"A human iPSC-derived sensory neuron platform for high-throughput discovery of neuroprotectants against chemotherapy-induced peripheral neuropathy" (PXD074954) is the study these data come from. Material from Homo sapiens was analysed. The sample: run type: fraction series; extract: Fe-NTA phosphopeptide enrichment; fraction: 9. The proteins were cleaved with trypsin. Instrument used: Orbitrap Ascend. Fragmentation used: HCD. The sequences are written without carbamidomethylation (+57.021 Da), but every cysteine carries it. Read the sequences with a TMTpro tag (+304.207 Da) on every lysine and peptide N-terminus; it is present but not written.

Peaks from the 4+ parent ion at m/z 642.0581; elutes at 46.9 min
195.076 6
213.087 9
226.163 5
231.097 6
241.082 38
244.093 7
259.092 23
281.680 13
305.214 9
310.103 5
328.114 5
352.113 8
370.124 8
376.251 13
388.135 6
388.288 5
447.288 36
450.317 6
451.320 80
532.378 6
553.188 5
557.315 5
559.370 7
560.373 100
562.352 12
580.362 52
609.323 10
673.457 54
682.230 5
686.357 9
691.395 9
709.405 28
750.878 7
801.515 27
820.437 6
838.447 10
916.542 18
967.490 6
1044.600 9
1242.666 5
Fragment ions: {"y1": 451.320, "y1(2+)": 226.163, "y2": 580.362, "y3": 709.405, "y4": 838.447, "y5": 967.490, "b1": 376.251, "b2": 447.288, "b3": 560.373, "b4": 673.457, "b5": 801.515, "b6": 916.542, "b7": 1044.600, "y2-H2O": 562.352, "y2-H2O(2+)": 281.680, "y3-H2O": 691.395, "y4-H2O": 820.437, "b9-H3PO4": 1242.666, "a3": 532.378, "int(EE-CO)": 231.097, "int(EE-H2O)": 241.082, "int(QD)": 244.093, "int(EE)": 259.092, "int(EEE-H2O)": 370.124, "int(EEE)": 388.135, "cleaved tag": 305.214}
ID: AALIQDQS(+79.97)EEEEEEEK
P(correct): 0.99
Competing matches: none
Precursor error: +0.2 ppm | Backbone bonds with an ion: 12 of 15 | From protein: ATP-binding cassette sub-family F member 1 (ABCF1, Q8NE71) | Position in protein: 133-148 | Protein's organism: Homo sapiens | Neutral mass: 2564.203 Da | Specificity: one end was not made by the enzyme